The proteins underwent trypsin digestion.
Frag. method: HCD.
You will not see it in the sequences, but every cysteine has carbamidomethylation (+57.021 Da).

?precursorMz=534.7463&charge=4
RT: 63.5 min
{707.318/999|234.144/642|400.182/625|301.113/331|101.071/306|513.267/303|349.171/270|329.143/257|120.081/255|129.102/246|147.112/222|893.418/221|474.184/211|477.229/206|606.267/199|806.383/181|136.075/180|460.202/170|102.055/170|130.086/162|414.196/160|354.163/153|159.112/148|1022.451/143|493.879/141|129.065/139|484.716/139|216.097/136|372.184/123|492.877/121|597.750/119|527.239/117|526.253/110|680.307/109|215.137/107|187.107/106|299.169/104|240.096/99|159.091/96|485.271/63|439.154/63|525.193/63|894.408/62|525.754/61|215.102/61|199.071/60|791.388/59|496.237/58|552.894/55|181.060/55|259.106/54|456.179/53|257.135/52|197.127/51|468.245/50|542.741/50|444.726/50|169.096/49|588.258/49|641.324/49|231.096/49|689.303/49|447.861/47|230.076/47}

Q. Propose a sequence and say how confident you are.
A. VDNALQSGNSQESVTEQDSK
Match probability: 99%

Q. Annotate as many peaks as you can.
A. 101.071 (immonium Q) | 102.055 (immonium E) | 129.102 (y1-H2O) | 130.086 (y1-NH3) | 147.112 (y1) | 187.107 (a2) | 215.102 (b2) | 216.097 (int(QS)) | 230.076 (int(DN)) | 231.096 (int(TE)) | 234.144 (y2) | 299.169 (int(NAL)) | 301.113 (int(DNA)) | 329.143 (b3) | 349.171 (y3) | 354.163 (y6^2+) | 372.184 (a4) | 400.182 (b4) | 414.196 (int(DNAL)) | 460.202 (y4-NH3) | 474.184 (int(TEQD)) | 477.229 (y4) | 485.271 (a5) | 496.237 (b5-NH3) | 513.267 (b5) | 588.258 (y5-H2O) | 606.267 (y5) | 641.324 (b6) | 689.303 (y6-H2O) | 707.318 (y6) | 806.383 (y7) | 893.418 (y8) | 1022.451 (y9)

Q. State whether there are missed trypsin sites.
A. Count: 0.

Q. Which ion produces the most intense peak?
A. It is y6 at m/z 707.318: the last 6 residues (TEQDSK), charge 1+.

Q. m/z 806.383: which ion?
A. It is y7 at m/z 806.383: the last 7 residues (VTEQDSK), charge 1+.